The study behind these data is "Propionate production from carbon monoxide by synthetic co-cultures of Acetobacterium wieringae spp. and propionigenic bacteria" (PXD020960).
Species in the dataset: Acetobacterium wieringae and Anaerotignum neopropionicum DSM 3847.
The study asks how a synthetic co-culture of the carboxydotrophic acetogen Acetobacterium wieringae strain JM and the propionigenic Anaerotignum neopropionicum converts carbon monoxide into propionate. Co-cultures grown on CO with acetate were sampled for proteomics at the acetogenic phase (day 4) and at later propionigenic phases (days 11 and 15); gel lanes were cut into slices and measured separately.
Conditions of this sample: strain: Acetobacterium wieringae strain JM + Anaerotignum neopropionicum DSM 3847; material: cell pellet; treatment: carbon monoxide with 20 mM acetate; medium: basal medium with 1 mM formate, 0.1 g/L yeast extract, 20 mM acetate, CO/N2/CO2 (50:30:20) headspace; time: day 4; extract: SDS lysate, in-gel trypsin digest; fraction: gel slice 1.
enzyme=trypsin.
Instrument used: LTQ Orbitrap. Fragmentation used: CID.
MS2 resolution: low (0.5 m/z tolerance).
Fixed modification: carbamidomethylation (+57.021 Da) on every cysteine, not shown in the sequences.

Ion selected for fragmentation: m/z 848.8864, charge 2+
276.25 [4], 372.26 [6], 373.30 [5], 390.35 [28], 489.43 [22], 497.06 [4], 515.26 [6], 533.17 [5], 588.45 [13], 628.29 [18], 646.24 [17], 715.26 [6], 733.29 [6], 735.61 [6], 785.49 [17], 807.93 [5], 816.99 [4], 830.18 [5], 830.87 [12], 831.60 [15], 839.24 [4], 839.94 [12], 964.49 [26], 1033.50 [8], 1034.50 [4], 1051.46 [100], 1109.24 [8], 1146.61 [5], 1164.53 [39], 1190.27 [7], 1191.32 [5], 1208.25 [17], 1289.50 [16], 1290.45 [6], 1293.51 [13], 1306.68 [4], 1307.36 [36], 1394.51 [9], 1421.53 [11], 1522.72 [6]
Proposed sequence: ACATEISDNM(ox)VVNTR - 99%
Modifications: oxidation on M10
Elemental formula: C66H113N21O27S2
Bond coverage: 10 of 14
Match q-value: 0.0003
Measured neutral mass: 1695.758 Da
Stretches of unproven order: A1-A3, D8-M10
Matched peaks: y2 276.25, y3 390.35, y4 489.43, y5 588.45, y8 964.49, y9 1051.46, y10 1164.53, y11 1293.51, y12 1394.51, b5 533.17, b6 646.24, b7 733.29, b10 1109.24, b11 1208.25, b12 1307.36, b13 1421.53, b14 1522.72, y3-H2O 372.26, y9-H2O 1033.50, y10-H2O 1146.61, b5-H2O 515.26, b6-H2O 628.29, b7-H2O 715.26, b8-H2O 830.18, b11-H2O 1190.27, b12-H2O 1289.50, prec-H2O²⁺ 839.94